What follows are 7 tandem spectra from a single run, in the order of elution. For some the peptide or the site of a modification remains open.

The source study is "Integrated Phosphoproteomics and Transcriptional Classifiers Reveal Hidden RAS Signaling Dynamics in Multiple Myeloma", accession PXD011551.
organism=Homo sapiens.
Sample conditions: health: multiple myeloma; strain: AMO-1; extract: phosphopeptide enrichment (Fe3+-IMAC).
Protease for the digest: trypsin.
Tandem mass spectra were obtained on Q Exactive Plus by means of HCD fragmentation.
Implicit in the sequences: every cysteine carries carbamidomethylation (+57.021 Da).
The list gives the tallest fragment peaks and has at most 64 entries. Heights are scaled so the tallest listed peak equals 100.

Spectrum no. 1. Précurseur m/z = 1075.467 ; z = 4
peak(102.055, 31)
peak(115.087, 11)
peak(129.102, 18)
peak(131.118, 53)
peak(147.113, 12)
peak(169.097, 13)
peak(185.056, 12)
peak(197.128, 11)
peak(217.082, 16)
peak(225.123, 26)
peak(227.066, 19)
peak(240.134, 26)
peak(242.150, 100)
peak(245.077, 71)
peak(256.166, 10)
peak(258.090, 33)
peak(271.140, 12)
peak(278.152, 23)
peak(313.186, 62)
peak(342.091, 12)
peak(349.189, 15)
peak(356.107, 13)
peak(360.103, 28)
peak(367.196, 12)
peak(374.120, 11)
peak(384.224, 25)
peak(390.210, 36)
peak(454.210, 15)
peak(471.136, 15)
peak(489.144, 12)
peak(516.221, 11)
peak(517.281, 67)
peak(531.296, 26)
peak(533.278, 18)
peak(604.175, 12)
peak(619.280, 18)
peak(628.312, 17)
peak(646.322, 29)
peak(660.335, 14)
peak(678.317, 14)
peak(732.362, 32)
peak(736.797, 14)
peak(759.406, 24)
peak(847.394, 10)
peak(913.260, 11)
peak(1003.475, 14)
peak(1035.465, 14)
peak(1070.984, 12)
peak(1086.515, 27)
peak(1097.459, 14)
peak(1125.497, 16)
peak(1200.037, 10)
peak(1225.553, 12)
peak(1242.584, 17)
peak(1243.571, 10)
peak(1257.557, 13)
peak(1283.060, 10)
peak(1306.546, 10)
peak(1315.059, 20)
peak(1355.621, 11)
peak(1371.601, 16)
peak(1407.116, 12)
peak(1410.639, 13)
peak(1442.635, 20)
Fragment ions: none made
Peptide call: no peptide assigned

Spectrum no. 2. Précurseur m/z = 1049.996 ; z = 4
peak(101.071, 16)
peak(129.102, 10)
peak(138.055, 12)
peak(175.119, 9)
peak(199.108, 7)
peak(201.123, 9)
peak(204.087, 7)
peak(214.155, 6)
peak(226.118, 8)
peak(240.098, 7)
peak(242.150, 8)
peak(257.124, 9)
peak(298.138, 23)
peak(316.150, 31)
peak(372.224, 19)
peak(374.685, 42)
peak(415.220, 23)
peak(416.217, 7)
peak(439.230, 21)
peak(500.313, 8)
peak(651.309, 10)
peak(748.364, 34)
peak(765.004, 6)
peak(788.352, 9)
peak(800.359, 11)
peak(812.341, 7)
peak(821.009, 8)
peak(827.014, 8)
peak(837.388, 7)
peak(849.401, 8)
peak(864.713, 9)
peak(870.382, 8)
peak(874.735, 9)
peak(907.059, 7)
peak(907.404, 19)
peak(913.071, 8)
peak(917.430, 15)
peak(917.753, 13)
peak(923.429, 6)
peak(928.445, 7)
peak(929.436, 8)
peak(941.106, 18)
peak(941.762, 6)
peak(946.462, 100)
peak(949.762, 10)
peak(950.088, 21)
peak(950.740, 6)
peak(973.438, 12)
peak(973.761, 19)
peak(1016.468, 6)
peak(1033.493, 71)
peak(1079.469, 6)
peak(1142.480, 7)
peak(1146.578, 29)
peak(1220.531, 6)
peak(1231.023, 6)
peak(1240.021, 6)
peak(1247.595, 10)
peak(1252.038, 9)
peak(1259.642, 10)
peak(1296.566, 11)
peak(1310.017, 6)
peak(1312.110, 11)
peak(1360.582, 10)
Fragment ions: 101.071 a1 | 175.119 y1 | 199.108 PT internal | 201.123 LS internal | 214.155 a2 | 226.118 QP internal | 242.150 b2 | 257.124 QQ internal | 374.685 y6^2 | 439.230 y3 | 651.309 y5 | 748.364 y6 | 849.401 y7 | 870.382 b24^3 | 913.071 b25^3 | 928.445 y8-18 | 929.436 y8-17 | 946.462 y8 | 1016.468 y9-17 | 1033.493 y9 | 1079.469 b11-98 | 1146.578 y10 | 1240.021 b23-17^2 | 1296.566 b24-17^2 | 1360.582 b25-17^2
Peptide call: QLS[+79.9663]ADSAEAHSAHQQPPHYTTSALQQALLSPTPPDYTR isolated at M+2 [speculative] / QLSADS[+79.9663]AEAHSAHQQPPHYTTSALQQALLSPTPPDYTR isolated at M+2 [speculative] / QLSADSAEAHS[+79.9663]AHQQPPHYTTSALQQALLSPTPPDYTR isolated at M+2 [speculative] / QLSADSAEAHSAHQQPPHYTTS[+79.9663]ALQQALLSPTPPDYTR isolated at M+2 [speculative]
Positional isomers that this scan does not fully resolve.

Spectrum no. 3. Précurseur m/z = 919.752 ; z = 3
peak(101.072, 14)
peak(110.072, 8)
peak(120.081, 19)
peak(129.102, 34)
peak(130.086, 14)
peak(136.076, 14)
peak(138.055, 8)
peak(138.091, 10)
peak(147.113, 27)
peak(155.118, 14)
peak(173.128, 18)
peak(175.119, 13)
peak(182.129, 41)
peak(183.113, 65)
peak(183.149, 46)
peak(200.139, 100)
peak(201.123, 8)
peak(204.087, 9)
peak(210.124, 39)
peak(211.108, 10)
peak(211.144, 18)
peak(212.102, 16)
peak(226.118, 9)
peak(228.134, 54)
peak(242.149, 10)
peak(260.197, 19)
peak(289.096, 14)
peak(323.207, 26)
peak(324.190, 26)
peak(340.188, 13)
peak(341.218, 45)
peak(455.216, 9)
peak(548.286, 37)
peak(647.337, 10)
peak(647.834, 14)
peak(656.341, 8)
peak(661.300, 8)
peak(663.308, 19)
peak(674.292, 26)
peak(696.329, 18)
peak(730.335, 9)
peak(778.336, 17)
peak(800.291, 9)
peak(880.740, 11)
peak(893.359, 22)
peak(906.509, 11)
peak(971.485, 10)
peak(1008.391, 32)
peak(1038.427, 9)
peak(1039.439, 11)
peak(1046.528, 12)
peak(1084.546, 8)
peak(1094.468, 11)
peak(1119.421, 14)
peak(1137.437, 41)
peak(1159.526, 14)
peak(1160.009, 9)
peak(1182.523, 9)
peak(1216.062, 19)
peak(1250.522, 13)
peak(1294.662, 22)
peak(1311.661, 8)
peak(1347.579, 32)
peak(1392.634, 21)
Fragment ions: 101.072 a1 | 120.081 immonium F | 129.102 y1-18 | 130.086 y1-17 | 147.113 y1 | 183.149 PL-28 internal | 200.139 a2 | 210.124 b2-18 | 211.108 b2-17 | 211.144 PL internal | 212.102 NP internal | 228.134 b2 | 242.149 LQ internal | 260.197 y2 | 289.096 CQ internal | 323.207 b3-18 | 324.190 b3-17 | 340.188 PLE internal | 341.218 b3 | 455.216 PLED internal | 548.286 y4 | 656.341 b11-98^2 | 663.308 y5 | 674.292 y11^2 | 696.329 b11-18^2 | 778.336 y6 | 893.359 y7 | 1008.391 y8 | 1119.421 y9-18 | 1137.437 y9 | 1159.526 y19-98^2 | 1216.062 y20-98^2 | 1250.522 y10 | 1347.579 y11 | 1392.634 b11-17
Peptide call: QVLLQNERS[+79.9663]FNPLEDDDDCQIK isolated at M+1 [firm]
Share of listed intensity explained: 69%

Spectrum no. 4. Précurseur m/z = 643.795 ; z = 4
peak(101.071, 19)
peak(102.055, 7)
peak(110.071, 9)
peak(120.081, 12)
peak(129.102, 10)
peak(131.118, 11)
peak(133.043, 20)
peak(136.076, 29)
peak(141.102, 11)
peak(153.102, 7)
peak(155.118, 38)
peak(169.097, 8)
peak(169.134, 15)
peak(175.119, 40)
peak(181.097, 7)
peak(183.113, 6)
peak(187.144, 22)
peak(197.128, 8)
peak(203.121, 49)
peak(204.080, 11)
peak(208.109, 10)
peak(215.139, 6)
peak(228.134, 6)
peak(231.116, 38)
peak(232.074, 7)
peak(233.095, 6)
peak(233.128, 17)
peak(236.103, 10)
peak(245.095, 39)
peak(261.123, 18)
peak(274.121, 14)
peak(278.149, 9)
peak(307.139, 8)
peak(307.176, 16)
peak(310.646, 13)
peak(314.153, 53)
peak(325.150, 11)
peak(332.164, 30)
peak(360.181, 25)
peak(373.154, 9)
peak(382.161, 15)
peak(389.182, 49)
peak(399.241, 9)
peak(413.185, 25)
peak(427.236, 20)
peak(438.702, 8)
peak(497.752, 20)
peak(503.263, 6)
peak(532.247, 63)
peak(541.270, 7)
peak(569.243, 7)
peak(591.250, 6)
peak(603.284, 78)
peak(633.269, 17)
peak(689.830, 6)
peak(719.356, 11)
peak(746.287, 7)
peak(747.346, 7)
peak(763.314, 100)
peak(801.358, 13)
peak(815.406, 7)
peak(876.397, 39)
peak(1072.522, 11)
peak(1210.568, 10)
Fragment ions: 101.071 immonium Q | 133.043 immonium C(cam) | 136.076 immonium Y | 141.102 PA-28 internal | 169.097 PA internal | 169.134 PV-28 internal | 175.119 y1 | 187.144 TI-28 internal | 197.128 PV internal | 203.121 a2 | 204.080 CA-28 internal | 215.139 TI internal | 231.116 b2 | 232.074 CA internal | 233.095 MT internal | 233.128 PY-28 internal | 245.095 PM[+15.9949] internal | 261.123 PY internal | 274.121 IC internal | 314.153 b3-18 | 332.164 b3 | 373.154 y7-18^2 | 382.161 y7^2 | 389.182 PYQ internal | 413.185 PM[+15.9949]PA internal | 427.236 b4-18 | 438.702 y8^2 | 532.247 y5 | 603.284 y6 | 633.269 PYQPM[+15.9949] internal | 746.287 y7-17 | 763.314 y7 | 815.406 b7-18 | 876.397 y8 | 1072.522 y10
Peptide call: VMTIPYQPM[+15.9949]PASS[+79.9663]PVICAGGQDR isolated at M+1 [tentative] / VMTIPYQPM[+15.9949]PAS[+79.9663]SPVICAGGQDR isolated at M+1 [speculative]
Positional isomers that this scan does not fully resolve.

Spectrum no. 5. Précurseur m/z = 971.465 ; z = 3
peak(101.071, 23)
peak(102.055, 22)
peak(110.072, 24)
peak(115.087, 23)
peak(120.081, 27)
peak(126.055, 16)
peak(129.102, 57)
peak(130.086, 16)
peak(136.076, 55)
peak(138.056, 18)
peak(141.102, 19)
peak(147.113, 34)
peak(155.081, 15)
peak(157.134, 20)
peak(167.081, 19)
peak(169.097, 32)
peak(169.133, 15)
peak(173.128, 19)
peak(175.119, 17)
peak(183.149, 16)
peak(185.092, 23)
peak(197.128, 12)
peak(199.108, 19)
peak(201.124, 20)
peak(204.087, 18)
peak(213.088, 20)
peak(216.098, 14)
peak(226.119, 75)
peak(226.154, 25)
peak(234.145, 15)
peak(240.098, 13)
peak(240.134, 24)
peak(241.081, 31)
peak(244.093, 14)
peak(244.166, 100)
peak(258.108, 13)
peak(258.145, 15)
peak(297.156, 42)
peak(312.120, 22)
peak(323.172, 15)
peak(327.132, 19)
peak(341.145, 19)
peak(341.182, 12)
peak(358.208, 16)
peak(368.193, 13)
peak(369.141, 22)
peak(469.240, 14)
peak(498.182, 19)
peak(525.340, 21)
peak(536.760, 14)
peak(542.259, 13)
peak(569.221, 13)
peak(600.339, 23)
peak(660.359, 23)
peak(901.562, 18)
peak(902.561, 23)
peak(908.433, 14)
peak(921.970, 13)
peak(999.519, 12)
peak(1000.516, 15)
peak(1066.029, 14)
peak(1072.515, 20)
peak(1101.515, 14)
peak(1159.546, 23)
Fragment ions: 102.055 immonium E | 129.102 y1-18 | 130.086 y1-17 | 136.076 immonium Y | 147.113 y1 | 173.128 a2 | 201.124 b2 | 216.098 GTG internal | 226.119 GAP internal | 234.145 y2 | 240.134 b3-18 | 258.145 b3 | 341.182 b4-18 | 469.240 b6-18 | 536.760 y10^2 | 660.359 y6 | 1072.515 y10 | 1159.546 y11
Peptide call: SLGTGAPVIES[+79.9663]PYGETISPEDAPESISK isolated at M+1 [tentative] / SLGTGAPVIESPYGET[+79.9663]ISPEDAPESISK isolated at M+1 [speculative] / SLGT[+79.9663]GAPVIESPYGETISPEDAPESISK isolated at M+1 [speculative]
Positional isomers that this scan does not fully resolve.

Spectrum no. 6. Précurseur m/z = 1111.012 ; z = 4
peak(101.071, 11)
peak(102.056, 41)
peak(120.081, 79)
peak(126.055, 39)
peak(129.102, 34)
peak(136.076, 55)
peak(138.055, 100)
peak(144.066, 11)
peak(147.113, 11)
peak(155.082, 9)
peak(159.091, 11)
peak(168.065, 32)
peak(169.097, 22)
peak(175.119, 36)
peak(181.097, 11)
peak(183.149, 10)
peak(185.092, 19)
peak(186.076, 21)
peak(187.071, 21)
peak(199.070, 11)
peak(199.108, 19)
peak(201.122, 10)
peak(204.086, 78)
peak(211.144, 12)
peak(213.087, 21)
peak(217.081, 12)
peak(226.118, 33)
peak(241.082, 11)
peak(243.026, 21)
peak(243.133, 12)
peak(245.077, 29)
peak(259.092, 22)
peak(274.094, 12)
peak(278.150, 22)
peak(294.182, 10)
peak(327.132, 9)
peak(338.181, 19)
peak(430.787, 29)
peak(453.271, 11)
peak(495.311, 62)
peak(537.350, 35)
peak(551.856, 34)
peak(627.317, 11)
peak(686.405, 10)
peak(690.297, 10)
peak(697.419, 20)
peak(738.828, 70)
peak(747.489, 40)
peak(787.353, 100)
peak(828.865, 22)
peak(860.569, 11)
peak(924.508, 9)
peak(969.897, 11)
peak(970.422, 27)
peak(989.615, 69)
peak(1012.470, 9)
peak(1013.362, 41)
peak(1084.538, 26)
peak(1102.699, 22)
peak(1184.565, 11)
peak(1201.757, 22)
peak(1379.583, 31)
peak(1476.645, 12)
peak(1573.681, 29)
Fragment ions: 102.056 immonium E | 136.076 immonium Y | 169.097 PA internal | 175.119 y1 | 183.149 LP-28 internal | 185.092 PS internal | 187.071 GE internal | 199.070 TD-18 internal | 201.122 SL internal | 211.144 LP internal | 217.081 TD internal | 241.082 EE-18 internal | 243.133 LE internal | 245.077 ED internal | 259.092 EE internal | 338.181 y2 | 430.787 b8^2 | 453.271 PLLE internal | 495.311 b9^2 | 537.350 b5 | 551.856 b10^2 | 690.297 y11^2 | 738.828 y12^2 | 747.489 b7 | 787.353 y13^2 | 828.865 y14-98^2 | 860.569 b8 | 969.897 y16^2 | 989.615 b9 | 1102.699 b10 | 1201.757 b11 | 1379.583 y11 | 1476.645 y12 | 1573.681 y13
Peptide call: RPAVLPLLELVGES[+79.9663]GNNTSTDGSLPST[+79.9663]PPPAEEEEDELYR isolated at M+2 [speculative] / RPAVLPLLELVGESGNNTS[+79.9663]TDGSLPST[+79.9663]PPPAEEEEDELYR isolated at M+2 [speculative] / RPAVLPLLELVGESGNNTSTDGS[+79.9663]LPST[+79.9663]PPPAEEEEDELYR isolated at M+2 [speculative] / RPAVLPLLELVGESGNNT[+79.9663]STDGSLPST[+79.9663]PPPAEEEEDELYR isolated at M+2 [speculative]
Positional isomers that this scan does not fully resolve.

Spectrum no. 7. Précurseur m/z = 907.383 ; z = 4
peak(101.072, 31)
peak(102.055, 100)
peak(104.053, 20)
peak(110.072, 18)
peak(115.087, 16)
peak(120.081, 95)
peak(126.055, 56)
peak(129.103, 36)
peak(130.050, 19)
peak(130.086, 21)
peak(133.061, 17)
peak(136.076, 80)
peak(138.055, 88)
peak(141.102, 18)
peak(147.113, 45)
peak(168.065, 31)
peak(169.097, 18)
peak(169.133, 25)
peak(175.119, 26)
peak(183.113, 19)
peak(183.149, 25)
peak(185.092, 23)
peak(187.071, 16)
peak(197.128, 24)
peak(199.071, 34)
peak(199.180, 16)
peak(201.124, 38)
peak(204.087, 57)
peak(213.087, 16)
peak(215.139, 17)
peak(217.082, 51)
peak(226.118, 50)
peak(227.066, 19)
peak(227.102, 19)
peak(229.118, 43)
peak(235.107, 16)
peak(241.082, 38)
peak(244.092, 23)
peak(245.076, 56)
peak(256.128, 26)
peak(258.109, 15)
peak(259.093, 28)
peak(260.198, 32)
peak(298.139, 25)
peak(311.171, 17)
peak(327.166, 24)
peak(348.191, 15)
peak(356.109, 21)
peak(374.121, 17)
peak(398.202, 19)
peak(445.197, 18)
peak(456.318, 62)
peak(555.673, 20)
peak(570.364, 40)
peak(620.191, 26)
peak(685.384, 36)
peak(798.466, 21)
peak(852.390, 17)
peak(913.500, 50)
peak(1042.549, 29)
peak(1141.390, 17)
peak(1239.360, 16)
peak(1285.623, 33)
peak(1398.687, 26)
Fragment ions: 101.072 immonium Q | 102.055 immonium E | 120.081 immonium F | 129.103 y1-18 | 130.086 y1-17 | 147.113 y1 | 260.198 y2 | 311.171 NPV internal | 348.191 SFI internal | 356.109 EDE-18 internal | 374.121 EDE internal | 456.318 y4 | 570.364 y5 | 685.384 y6 | 798.466 y7 | 913.500 y8 | 1042.549 y9 | 1239.360 b14-98 | 1285.623 y11 | 1398.687 y12
Peptide call: TGGGGGAS[+79.9663]GS[+79.9663]DEDEVSEVESFILDQEDLDNPVLK isolated at M+1 [tentative] / T[+79.9663]GGGGGAS[+79.9663]GSDEDEVSEVESFILDQEDLDNPVLK isolated at M+1 [speculative] / TGGGGGAS[+79.9663]GSDEDEVS[+79.9663]EVESFILDQEDLDNPVLK isolated at M+1 [speculative]
Positional isomers that this scan does not fully resolve.